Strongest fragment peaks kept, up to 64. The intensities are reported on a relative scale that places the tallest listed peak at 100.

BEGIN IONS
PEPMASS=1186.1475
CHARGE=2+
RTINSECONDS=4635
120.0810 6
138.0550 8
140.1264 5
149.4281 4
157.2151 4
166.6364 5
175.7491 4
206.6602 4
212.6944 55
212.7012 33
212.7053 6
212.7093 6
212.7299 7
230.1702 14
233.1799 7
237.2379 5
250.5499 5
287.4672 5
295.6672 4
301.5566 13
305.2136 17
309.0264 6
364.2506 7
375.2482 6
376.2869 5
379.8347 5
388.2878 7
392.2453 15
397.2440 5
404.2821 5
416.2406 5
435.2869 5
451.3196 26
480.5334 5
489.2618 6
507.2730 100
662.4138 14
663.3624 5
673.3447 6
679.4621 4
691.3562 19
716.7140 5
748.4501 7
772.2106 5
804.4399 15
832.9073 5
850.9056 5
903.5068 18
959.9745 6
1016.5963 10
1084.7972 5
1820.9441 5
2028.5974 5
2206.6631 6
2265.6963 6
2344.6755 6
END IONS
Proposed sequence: [+304.2071]-SDPSIVLLLQC[+57.0215]DM[+15.9949]QK[+304.2071] (99%)
PTMs: a TMTpro tag on the N-terminus, carbamidomethylation on C11, oxidation on M13 and a TMTpro tag on K15 | Chemical formula: C90[13C]14H177N21[15N]4O32S2 | Error: +0.9 ppm | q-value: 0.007 | Protein: Hippocalcin-like protein 4 (Hpcal4, P35332) | Organism: Rattus norvegicus
Explained peaks: cleaved tag = 305.2136; a1 = 364.2506; b1 = 392.2453; internal-PSIV = 397.2440; y1 = 451.3196; b2-H2O = 489.2618; b2 = 507.2730; y3-CH4SO = 662.4138; a4 = 663.3624; b4-H2O = 673.3447; b4 = 691.3562; b5 = 804.4399; b6 = 903.5068; b7 = 1016.5963

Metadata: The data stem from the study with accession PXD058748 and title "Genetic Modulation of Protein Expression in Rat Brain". Origin (species): Rattus norvegicus. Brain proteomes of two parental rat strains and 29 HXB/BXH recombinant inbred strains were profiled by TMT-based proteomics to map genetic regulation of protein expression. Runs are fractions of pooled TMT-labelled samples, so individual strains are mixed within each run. Sample details: material: whole brain. Protease used: trypsin. How were the spectra acquired? On Orbitrap Fusion, using HCD.